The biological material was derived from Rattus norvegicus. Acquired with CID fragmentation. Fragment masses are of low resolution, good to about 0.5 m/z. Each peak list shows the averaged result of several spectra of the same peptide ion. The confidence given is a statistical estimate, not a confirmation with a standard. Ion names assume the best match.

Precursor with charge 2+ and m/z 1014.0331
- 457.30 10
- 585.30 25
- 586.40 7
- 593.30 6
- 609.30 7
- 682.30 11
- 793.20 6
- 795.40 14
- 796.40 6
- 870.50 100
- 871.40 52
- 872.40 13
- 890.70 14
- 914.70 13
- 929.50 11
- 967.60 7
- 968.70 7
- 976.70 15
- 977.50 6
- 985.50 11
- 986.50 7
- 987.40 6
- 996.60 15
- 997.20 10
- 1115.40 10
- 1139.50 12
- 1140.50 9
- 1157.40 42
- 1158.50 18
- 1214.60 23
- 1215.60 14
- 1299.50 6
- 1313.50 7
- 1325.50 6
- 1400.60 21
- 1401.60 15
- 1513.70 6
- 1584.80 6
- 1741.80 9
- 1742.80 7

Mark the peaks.
870.50: y(8), 985.50: y(9), 1214.60: y(11), 1313.50: y(12), 1400.60: y(13), 1513.70: y(14), 1584.80: y(15), 793.20: y(15)²⁺, 1157.40: b(12), 1325.50: b(14), 1741.80: b(17), 976.70: b(19)²⁺, 609.30: b(7)-H2O, 795.40: b(9)-H2O, 1139.50: b(12)-H2O, 914.70: y(18)²⁺ or b(10), 871.40: y(8) isotope, 986.50: y(9) isotope, 1158.50: b(12) isotope, 1215.60: y(11) isotope, 1401.60: y(13) isotope, 1742.80: b(17) isotope

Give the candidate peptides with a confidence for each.
AQGSVALSVTQDPAC(cam)KKPLG [99%]

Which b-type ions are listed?
b12, b14, b17 and b19.

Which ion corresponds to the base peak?
Identity of m/z 870.50: y(8) - the last 8 residues (PACKKPLG), charge 1+.